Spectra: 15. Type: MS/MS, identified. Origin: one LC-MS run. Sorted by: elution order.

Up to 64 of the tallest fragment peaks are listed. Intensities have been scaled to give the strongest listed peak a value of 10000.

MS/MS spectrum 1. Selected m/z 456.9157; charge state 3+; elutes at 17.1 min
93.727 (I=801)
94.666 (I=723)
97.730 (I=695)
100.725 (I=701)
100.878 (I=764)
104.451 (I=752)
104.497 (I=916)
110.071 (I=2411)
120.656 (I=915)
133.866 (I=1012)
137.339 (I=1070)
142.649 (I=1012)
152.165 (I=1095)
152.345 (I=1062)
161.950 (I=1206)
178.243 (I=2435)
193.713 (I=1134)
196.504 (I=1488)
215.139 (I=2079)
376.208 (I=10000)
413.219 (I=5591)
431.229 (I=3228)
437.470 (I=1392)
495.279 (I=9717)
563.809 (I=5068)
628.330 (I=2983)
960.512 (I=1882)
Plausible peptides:
1. LEHKETAAGRTR (90%)
Modifications: none
Annotated peaks:
  376.208 y10 3+
  495.279 y9 2+
  563.809 y10 2+
  431.229 y8 2+
  628.330 y11 2+
  110.071 immonium H
  215.139 a2

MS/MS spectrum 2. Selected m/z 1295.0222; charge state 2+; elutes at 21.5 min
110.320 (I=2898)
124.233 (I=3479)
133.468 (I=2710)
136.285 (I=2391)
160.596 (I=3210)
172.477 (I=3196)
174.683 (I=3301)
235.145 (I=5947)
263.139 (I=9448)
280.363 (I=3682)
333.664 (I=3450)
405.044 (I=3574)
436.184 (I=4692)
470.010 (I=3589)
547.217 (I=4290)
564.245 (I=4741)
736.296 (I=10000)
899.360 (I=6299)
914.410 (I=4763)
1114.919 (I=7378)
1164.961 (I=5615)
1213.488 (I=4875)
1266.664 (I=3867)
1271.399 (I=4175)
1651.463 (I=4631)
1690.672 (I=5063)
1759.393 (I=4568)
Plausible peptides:
1. YVVGEC[+57.0215]PHC[+57.0215]HNEHAYGDQC[+57.0215]EK (90%)
Modifications: carbamidomethylation on C6, carbamidomethylation on C9 and carbamidomethylation on C19; Species: Prevotella intermedia
Annotated peaks:
  736.296 y6
  263.139 b2
  899.360 y7
  235.145 a2
  1690.672 b14
  1213.488 y20 2+
  564.245 y4
  436.184 y3
  547.217 y4-NH3

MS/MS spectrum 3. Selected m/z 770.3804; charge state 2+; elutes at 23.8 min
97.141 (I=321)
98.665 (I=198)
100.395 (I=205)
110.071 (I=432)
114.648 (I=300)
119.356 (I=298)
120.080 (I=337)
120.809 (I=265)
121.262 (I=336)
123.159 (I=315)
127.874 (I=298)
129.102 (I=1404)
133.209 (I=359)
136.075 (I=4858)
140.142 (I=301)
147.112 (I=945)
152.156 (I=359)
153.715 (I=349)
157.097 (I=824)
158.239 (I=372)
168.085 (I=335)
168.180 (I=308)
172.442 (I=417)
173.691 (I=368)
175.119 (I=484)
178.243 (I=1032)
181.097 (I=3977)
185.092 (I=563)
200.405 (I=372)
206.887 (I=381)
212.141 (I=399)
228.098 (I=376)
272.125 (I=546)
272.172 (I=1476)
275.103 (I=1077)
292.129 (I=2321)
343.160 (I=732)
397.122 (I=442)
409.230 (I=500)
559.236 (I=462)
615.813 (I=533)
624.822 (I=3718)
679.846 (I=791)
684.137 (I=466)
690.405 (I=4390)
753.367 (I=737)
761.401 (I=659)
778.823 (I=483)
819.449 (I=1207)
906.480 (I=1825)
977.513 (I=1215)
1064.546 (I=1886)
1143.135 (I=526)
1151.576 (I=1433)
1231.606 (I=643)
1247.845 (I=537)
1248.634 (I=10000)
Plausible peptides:
1. YQPSSASEPALHPR (99%)
Modifications: none
Annotated peaks:
  1248.634 y12
  136.075 immonium Y
  690.405 y6
  624.822 y12 2+
  292.129 b2
  1064.546 y10
  906.480 y8
  272.172 y2
  1151.576 y11
  977.513 y9
  819.449 y7
  275.103 b2-NH3
  157.097 internal PS-CO
  679.846 y13-H2O 2+
  343.160 internal PSSA
  1231.606 y12-NH3
  185.092 internal PS
  272.125 internal PSS
  615.813 y12-H2O 2+
  409.230 y3
  175.119 y1
  559.236 internal PSSASE
  110.071 immonium H

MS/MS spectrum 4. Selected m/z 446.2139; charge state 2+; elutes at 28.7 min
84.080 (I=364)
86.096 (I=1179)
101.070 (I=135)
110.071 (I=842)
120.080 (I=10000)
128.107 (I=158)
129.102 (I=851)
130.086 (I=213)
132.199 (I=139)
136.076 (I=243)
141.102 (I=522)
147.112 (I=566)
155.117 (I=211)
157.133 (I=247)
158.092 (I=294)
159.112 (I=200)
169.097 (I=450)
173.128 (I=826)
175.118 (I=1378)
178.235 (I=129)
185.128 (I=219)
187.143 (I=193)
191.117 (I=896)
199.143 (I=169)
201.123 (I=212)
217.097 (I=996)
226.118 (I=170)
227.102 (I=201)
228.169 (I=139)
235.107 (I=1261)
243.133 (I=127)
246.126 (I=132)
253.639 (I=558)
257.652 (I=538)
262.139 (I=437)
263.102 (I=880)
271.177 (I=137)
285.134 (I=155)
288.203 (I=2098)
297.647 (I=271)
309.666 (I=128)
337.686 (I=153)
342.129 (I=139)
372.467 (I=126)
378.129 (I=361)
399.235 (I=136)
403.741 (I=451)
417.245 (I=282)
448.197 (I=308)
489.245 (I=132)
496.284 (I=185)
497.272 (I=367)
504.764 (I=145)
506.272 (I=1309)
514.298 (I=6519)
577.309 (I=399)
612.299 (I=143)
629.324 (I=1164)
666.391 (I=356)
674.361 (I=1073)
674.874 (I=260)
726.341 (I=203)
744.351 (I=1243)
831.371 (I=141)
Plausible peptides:
1. FDDPELR (99%)
Modifications: none; Species: Prevotella intermedia
Annotated peaks:
  120.080 immonium F
  514.298 y4
  288.203 y2
  175.118 y1
  235.107 a2
  744.351 y6
  86.096 immonium L/I
  629.324 y5
  263.102 b2
  257.652 y4 2+
  497.272 y4-NH3
  378.129 b3
  158.092 y1-NH3
  417.245 y3
  726.341 y6-H2O
  227.102 internal PE
  496.284 y4-H2O
  612.299 y5-NH3
  342.129 internal DPE
  271.177 y2-NH3
  399.235 y3-H2O
  243.133 internal EL

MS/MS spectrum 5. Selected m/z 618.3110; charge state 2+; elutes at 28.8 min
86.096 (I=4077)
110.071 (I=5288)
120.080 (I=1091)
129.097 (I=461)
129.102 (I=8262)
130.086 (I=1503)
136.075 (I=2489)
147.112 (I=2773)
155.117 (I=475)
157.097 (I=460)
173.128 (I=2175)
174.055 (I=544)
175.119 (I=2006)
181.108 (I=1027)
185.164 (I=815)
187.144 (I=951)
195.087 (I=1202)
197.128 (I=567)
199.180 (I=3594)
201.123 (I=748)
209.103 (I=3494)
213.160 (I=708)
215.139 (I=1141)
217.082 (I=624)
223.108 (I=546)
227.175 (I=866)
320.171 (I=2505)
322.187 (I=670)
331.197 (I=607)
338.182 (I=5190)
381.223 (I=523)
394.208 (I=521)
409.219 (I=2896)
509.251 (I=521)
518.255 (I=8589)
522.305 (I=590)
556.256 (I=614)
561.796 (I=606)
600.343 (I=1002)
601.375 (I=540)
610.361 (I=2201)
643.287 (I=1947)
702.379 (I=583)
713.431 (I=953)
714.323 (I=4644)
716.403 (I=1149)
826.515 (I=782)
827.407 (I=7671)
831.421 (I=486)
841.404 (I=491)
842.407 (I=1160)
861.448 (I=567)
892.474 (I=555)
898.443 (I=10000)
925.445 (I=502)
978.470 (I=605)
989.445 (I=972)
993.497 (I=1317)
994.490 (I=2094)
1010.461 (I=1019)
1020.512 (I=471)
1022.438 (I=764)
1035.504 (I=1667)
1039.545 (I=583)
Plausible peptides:
1. SIHALASMSYR (99%)
Modifications: none
Annotated peaks:
  898.443 b9
  518.255 y9 2+
  827.407 y7
  110.071 immonium H
  338.182 b3
  714.323 y6
  86.096 immonium L/I
  209.103 internal HA
  409.219 b4
  320.171 b3-H2O
  136.075 immonium Y
  173.128 a2
  175.119 y1
  643.287 y5
  1035.504 y9
  181.108 internal HA-CO
  201.123 b2
  322.187 internal IHA
  556.256 y4
  522.305 b5
  381.223 a4
  509.251 y9-H2O 2+

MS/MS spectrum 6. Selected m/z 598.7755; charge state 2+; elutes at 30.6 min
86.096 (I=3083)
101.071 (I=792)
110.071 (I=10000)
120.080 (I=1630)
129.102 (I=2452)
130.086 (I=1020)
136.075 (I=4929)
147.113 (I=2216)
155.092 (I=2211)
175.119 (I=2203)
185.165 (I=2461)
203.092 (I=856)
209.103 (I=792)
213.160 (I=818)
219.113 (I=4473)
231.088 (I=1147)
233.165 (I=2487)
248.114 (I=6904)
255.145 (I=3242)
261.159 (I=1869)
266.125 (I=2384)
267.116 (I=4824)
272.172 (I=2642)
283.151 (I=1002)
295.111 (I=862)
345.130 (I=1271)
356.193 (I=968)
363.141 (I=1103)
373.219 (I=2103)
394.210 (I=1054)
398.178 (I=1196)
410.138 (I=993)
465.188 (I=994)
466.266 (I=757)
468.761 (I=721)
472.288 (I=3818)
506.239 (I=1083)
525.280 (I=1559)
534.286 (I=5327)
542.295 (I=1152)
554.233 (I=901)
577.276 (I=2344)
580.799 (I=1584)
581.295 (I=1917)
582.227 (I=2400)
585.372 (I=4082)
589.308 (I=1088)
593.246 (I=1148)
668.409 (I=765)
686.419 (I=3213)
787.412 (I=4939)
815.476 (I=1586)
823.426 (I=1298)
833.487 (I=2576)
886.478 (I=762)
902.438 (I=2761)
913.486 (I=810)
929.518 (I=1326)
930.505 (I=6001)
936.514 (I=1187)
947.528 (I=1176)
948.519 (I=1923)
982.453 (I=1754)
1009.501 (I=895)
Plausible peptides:
1. YMDPIAC[+57.0215]AQK (99%)
Modifications: carbamidomethylation on C7
Annotated peaks:
  787.412 y7
  136.075 immonium Y
  267.116 a2
  86.096 immonium L/I
  902.438 y8
  129.102 y1-H2O
  577.276 y5
  147.113 y1
  506.239 y4
  394.210 y7 2+
  130.086 y1-NH3
  410.138 b3
  295.111 b2
  101.071 immonium Q

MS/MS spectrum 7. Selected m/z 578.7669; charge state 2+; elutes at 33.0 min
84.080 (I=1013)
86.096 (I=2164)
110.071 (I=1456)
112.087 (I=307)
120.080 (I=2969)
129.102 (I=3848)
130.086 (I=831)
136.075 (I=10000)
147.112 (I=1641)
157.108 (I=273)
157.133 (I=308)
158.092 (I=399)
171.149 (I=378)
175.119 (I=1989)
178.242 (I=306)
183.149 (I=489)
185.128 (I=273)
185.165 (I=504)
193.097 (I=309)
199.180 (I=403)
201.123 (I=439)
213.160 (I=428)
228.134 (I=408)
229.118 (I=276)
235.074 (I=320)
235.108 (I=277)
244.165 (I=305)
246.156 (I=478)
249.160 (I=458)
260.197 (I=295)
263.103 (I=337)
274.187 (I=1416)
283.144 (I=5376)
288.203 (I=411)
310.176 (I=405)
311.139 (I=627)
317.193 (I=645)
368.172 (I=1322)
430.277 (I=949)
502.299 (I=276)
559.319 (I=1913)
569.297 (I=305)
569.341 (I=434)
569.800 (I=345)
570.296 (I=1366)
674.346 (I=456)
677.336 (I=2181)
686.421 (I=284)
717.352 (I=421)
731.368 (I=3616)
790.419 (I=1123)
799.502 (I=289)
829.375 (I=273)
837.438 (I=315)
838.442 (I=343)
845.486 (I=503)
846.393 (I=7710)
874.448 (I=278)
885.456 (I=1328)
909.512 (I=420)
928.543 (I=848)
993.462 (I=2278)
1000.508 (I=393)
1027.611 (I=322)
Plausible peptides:
1. YFDGDELAAR (99%)
Modifications: none
Annotated peaks:
  136.075 immonium Y
  846.393 y8
  283.144 a2
  731.368 y7
  120.080 immonium F
  993.462 y9
  86.096 immonium L/I
  175.119 y1
  559.319 y5
  430.277 y4
  317.193 y3
  311.139 b2
  246.156 y2
  674.346 y6
  158.092 y1-NH3
  263.103 internal FD
  157.133 internal LA-CO
  112.087 immonium R-NH3
  235.108 internal FD-CO
  185.128 internal LA
  829.375 y8-NH3
  157.108 y1-H2O

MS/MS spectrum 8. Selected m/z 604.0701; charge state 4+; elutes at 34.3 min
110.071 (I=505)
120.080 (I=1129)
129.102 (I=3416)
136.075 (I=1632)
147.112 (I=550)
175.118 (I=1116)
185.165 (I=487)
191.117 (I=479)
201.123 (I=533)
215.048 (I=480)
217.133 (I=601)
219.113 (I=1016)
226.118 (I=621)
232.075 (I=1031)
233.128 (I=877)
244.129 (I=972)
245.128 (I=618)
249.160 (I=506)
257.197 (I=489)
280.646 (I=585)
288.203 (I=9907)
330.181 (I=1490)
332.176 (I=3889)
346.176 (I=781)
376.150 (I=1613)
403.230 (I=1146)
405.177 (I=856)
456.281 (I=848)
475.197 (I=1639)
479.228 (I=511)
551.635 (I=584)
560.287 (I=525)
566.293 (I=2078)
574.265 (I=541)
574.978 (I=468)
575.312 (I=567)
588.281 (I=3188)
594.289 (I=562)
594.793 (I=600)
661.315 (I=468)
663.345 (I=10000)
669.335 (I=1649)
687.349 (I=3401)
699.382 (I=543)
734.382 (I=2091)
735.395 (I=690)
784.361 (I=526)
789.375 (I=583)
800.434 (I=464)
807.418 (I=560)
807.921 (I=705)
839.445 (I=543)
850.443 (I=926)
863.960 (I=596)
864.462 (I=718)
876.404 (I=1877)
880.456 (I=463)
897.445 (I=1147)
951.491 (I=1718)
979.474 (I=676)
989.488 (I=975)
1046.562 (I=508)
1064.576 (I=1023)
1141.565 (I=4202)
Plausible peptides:
1. AC[+57.0215]KDIVLTDKKPFYAPYDIR (99%)
Modifications: carbamidomethylation on C2
Annotated peaks:
  663.345 y5
  288.203 y2
  1141.565 y9
  332.176 y5 2+
  687.349 b6
  588.281 b5
  734.382 y6
  566.293 y4
  669.335 b6-H2O
  475.197 b4
  136.075 immonium Y
  376.150 internal PYD
  897.445 y7
  403.230 y3
  120.080 immonium F
  175.118 y1
  232.075 b2
  244.129 internal KD
  456.281 internal KDIV
  864.462 y14 2+ 13C
  807.921 y13 2+ 13C
  245.128 internal PF
  217.133 internal PF-CO
  863.960 y14 2+
  807.418 y13 2+
  699.382 y11 2+
  560.287 a5
  479.228 internal PFYA
  257.197 internal KK
  800.434 b7

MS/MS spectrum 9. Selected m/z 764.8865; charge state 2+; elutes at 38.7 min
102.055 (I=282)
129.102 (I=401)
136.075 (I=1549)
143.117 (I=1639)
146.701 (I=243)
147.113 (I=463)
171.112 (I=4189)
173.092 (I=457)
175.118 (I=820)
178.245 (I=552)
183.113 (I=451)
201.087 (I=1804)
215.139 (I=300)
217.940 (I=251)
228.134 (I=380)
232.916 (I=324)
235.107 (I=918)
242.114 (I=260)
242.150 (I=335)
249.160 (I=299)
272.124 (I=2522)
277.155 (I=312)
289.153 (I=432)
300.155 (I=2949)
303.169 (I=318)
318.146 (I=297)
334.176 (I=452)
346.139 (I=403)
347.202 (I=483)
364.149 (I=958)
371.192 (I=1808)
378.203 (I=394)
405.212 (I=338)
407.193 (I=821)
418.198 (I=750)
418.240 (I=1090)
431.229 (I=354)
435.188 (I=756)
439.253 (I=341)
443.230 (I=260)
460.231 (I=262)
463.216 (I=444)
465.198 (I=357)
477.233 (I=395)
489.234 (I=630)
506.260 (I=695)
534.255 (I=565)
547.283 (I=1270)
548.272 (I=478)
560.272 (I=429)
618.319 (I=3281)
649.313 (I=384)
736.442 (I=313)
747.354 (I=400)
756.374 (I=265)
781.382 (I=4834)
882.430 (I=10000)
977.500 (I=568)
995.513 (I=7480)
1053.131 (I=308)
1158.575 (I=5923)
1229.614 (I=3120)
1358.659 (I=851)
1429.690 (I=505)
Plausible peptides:
1. VAEAYLTYAEATAR (99%)
Modifications: none
Annotated peaks:
  882.430 y8
  995.513 y9
  1158.575 y10
  781.382 y7
  171.112 b2
  618.319 y6
  1229.614 y11
  300.155 b3
  272.124 internal AEA
  371.192 b4
  201.087 internal AE
  143.117 a2
  136.075 immonium Y
  547.283 y5
  418.240 y4
  364.149 internal EAY
  235.107 internal AY
  1358.659 y12
  175.118 y1
  435.188 internal AEAY
  506.260 a5
  977.500 y9-H2O
  534.255 b5
  1429.690 y13
  347.202 y3
  173.092 internal AT
  346.139 internal EAY-H2O
  477.233 internal EAYL
  378.203 internal YLT
  465.198 internal TYAE
  277.155 internal YL
  215.139 internal LT
  249.160 internal YL-CO
  102.055 immonium E
  756.374 precursor-NH3 2+

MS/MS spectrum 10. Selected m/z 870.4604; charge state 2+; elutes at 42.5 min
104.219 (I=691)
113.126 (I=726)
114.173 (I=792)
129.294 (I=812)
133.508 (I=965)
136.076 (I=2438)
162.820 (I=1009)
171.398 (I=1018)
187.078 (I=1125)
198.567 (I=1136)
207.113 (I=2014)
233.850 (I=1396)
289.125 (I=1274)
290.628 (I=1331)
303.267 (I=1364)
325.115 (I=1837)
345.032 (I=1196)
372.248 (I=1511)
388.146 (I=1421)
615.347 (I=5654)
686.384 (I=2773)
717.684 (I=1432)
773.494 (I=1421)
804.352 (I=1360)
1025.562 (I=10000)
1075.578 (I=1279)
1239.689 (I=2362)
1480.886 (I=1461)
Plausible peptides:
1. ESGNITLPELAPSNGIK (90%)
Modifications: none
Annotated peaks:
  1025.562 y10
  615.347 y6
  686.384 y7
  1239.689 y12
  388.146 b4

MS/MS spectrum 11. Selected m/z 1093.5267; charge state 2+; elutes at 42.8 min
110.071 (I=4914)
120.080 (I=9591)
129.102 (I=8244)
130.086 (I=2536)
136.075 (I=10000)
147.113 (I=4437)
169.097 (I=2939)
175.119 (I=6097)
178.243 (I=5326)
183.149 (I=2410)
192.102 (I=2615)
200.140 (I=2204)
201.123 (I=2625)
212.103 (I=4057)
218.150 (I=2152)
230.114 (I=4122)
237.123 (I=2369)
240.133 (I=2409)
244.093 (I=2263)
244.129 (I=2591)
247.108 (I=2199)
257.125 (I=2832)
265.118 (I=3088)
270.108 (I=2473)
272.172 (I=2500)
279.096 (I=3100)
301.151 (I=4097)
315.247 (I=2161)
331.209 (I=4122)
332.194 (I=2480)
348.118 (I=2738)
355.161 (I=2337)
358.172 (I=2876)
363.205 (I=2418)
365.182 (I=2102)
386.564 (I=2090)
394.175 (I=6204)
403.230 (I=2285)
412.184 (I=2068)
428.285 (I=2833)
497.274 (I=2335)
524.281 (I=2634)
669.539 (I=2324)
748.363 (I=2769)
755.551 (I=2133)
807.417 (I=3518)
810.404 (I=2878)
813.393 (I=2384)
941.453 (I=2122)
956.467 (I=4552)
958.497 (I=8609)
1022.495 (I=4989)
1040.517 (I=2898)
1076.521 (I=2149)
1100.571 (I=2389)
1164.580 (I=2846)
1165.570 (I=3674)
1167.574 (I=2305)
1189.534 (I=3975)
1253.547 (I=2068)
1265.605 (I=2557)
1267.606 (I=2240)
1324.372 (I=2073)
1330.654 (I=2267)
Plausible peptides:
1. ATGAQISEYTAAPIFM[+15.9949]DANAK (90%)
Modifications: oxidation on M16
Annotated peaks:
  136.075 immonium Y
  120.080 immonium F
  958.497 y9-CH4SO
  129.102 y1-H2O
  1022.495 b10
  147.113 y1
  230.114 b3
  301.151 b4
  212.103 b3-H2O
  358.172 internal TGAQ
  1164.580 y11
  257.125 internal GAQ
  748.363 y7-CH4SO
  524.281 b6-H2O
  201.123 y2-NH3
  244.129 internal TAA
  1265.605 y12
  130.086 y1-NH3
  332.194 y3
  240.133 internal AAP
  1100.571 y11-CH4SO
  403.230 y4
  200.140 y2-H2O
  218.150 y2
  1076.521 y10-NH3
  412.184 b5-NH3

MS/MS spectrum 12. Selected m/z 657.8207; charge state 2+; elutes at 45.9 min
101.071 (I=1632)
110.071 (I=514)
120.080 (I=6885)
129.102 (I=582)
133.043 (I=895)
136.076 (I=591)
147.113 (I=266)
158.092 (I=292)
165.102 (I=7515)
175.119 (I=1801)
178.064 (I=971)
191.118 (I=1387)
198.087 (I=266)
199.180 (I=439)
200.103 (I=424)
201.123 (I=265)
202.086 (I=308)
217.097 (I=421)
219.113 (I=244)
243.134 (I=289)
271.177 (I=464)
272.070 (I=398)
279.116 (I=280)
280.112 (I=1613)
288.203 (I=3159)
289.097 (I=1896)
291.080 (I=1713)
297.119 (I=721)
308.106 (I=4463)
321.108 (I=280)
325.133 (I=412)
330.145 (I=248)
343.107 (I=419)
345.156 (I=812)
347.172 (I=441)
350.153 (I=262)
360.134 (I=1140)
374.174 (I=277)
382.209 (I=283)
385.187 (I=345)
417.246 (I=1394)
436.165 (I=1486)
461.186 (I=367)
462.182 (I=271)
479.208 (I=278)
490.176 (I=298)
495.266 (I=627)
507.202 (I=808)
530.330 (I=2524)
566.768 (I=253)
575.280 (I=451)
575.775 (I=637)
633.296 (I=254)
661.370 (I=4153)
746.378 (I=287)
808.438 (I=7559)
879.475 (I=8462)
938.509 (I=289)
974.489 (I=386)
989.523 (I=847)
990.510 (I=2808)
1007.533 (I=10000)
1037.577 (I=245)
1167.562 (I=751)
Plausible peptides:
1. FC[+57.0215]QAFMLELR (99%)
Modifications: carbamidomethylation on C2
Annotated peaks:
  1007.533 y8
  879.475 y7
  808.438 y6
  120.080 immonium F
  308.106 b2
  661.370 y5
  288.203 y2
  990.510 y8-NH3
  530.330 y4
  289.097 internal C[+57.0215]Q
  175.119 y1
  101.071 immonium Q
  280.112 a2
  436.165 b3
  417.246 y3
  191.118 internal AF-CO
  360.134 internal C[+57.0215]QA
  133.043 immonium C(cam)
  989.523 y8-H2O
  507.202 b4
  1167.562 y9
  575.775 y9-NH3 2+
  495.266 y8-H2O 2+
  271.177 y2-NH3
  575.280 y9-H2O 2+
  347.172 internal QAF
  200.103 internal QA
  490.176 b4-NH3
  158.092 y1-NH3
  243.134 internal LE
  279.116 internal FM
  479.208 a4
  374.174 internal MLE
  350.153 internal AFM
  219.113 internal AF

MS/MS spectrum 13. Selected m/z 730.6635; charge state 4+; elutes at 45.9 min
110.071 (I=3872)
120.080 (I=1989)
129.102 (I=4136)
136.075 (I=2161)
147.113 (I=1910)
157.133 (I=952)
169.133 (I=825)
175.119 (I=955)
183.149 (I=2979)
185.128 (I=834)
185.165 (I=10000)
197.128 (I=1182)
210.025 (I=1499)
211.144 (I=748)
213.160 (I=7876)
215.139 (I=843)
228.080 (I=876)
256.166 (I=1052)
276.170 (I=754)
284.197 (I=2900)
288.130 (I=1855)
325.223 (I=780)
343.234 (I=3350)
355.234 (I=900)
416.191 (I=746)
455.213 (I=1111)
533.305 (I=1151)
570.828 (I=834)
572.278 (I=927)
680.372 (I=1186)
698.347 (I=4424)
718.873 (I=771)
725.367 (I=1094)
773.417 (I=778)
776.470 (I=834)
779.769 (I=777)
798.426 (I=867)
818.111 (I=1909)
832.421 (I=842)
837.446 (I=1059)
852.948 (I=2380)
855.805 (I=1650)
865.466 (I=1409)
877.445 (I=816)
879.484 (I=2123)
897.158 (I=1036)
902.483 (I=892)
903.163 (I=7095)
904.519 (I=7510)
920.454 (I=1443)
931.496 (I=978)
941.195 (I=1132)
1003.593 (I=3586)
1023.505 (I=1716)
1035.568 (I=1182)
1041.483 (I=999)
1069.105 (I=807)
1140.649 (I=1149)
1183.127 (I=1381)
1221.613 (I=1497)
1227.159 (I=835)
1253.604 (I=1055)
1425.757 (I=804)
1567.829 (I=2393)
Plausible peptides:
1. VLAALDEAGIVRDELTLHVGAGTFKPVK (90%)
Modifications: none
Annotated peaks:
  185.165 a2
  213.160 b2
  904.519 y9
  903.163 y26 3+
  129.102 y1-H2O
  110.071 immonium H
  1003.593 y10
  343.234 y3
  284.197 b3
  879.484 y25 3+
  120.080 immonium F
  147.113 y1
  818.111 y23 3+
  855.805 y24 3+
  197.128 internal PV
  1140.649 y11
  256.166 internal LAA
  157.133 internal LA-CO
  355.234 b4
  215.139 internal LT
  776.470 y7
  185.128 internal LA
  570.828 y11 2+
  169.133 internal PV-CO
  1069.105 y20 2+
  325.223 y3-H2O
  779.769 y22 3+
  276.170 internal FK

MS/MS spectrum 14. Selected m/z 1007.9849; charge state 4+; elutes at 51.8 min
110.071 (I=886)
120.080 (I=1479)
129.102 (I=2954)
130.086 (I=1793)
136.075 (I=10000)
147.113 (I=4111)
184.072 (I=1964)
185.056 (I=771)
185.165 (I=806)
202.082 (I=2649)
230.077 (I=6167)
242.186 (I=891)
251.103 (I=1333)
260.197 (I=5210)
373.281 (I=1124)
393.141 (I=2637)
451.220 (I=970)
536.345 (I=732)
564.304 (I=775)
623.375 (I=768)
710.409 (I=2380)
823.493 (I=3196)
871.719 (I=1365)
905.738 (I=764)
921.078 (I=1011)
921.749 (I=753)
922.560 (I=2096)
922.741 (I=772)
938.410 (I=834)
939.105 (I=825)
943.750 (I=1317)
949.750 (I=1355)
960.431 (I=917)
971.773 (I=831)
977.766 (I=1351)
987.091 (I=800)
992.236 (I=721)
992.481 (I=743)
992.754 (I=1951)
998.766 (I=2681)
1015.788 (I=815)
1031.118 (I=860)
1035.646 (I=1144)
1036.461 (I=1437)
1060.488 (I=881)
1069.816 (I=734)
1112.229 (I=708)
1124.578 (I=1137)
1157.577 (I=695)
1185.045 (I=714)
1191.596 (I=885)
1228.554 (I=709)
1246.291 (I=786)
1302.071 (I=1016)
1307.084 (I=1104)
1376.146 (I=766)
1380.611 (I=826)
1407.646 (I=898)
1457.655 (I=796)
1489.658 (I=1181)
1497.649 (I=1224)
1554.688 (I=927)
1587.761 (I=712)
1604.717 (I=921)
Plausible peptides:
1. NDYSDTHFNQRPFEEDRNSFLFSM[+15.9949]LVLSSYIIK (90%)
Modifications: oxidation on M24
Annotated peaks:
  136.075 immonium Y
  230.077 b2
  260.197 y2
  147.113 y1
  823.493 y7
  129.102 y1-H2O
  998.766 b24 3+
  202.082 a2
  393.141 b3
  710.409 y6
  922.560 y8
  130.086 y1-NH3
  120.080 immonium F
  1036.461 b25 3+
  871.719 b21 3+
  949.750 b23 3+
  251.103 internal YS
  1497.649 b24 2+
  1035.646 y9
  373.281 y3
  1307.084 b21 2+
  451.220 internal LSSY
  242.186 y2-H2O
  110.071 immonium H
  1380.611 b22 2+
  623.375 y5
  536.345 y4

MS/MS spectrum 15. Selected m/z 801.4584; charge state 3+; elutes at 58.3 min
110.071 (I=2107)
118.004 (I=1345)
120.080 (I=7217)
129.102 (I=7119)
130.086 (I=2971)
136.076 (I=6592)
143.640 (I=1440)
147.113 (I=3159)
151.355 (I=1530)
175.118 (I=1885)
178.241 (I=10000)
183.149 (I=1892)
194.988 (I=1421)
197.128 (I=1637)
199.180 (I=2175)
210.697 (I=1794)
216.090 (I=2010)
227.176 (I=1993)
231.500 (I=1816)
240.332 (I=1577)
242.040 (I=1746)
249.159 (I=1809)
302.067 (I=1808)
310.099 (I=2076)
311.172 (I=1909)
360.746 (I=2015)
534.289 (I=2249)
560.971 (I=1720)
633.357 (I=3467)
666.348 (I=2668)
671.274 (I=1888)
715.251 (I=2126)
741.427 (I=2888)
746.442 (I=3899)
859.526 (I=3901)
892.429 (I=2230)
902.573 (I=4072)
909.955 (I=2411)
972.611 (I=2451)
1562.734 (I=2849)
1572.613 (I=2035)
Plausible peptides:
1. KGGDISLKAFANEVLLIVNTATK (90%)
Modifications: none
Annotated peaks:
  120.080 immonium F
  129.102 y1-H2O
  859.526 y8
  746.442 y7
  633.357 y6
  147.113 y1
  130.086 y1-NH3
  666.348 b13 2+
  972.611 y9
  534.289 y5

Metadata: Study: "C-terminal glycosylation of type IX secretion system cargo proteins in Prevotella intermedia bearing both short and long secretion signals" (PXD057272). This one is from Prevotella intermedia ATCC 25611 = DSM 20706. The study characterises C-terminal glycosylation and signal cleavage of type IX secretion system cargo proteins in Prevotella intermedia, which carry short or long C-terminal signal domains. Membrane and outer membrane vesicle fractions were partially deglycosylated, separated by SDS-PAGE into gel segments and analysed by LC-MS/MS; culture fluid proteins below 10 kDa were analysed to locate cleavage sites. Digest: trypsin. Spectra were acquired on Orbitrap Fusion Lumos.